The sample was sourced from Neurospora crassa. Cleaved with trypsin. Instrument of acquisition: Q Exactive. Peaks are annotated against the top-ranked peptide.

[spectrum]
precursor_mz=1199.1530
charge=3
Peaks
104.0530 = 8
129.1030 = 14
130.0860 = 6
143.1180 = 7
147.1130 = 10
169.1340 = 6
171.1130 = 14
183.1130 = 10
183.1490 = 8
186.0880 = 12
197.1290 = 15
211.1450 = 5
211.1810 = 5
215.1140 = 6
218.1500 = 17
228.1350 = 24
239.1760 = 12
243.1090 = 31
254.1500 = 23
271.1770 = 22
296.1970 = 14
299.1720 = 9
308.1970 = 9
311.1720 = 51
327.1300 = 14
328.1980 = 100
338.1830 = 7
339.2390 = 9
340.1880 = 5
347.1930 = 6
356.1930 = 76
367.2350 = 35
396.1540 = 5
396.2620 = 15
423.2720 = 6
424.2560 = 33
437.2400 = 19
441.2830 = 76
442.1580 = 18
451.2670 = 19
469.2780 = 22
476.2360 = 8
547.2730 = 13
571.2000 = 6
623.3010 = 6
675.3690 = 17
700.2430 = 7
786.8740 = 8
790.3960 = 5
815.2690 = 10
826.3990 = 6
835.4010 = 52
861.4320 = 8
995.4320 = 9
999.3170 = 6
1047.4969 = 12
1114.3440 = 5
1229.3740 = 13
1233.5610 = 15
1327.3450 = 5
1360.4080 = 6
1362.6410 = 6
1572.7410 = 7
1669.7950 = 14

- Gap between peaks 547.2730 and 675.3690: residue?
  Subtraction gives 128.0960, which matches the residue mass of lysine (K) (128.0950).

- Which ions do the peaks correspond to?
  147.1130 is y1 | 218.1500 is y2 | 347.1930 is y3 | 476.2360 is y4 | 547.2730 is y5 | 675.3690 is y6 | 790.3960 is y7 | 861.4320 is y8 | 1047.4969 is y10 | 1233.5610 is y12 | 1572.7410 is y15 | 786.8740 is y15 2+ | 1669.7950 is y16 | 835.4010 is y16 2+ | 171.1130 is b2 | 228.1350 is b3 | 299.1720 is b4 | 356.1930 is b5 | 469.2780 is b6 | 129.1030 is y1-H2O | 130.0860 is y1-NH3 | 826.3990 is y16-H2O 2+ | 451.2670 is b6-H2O | 143.1180 is a2 | 271.1770 is a4 | 328.1980 is a5 | 441.2830 is a6 | 186.0880 is internal-GGA | 243.1090 is internal-GGAG | 308.1970 is internal-PPL | 327.1300 is internal-PGGD | 340.1880 is internal-PLE | 437.2400 is internal-PPLE | 442.1580 is internal-PGGDD | 571.2000 is internal-PGGDDE | 623.3010 is internal-PPLEGE | 104.0530 is imm(M)

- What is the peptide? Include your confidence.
  LGGAGLPGGDDEEDS(ph)DDDMPPLEGEGEADKAEEAK - 0.99

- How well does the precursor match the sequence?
  That is an error of +0.5 ppm, since the calculated m/z is 1199.1524.

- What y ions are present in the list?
  y1, y2, y3, y4, y5, y6, y7, y8, y10, y12, y15 and y16.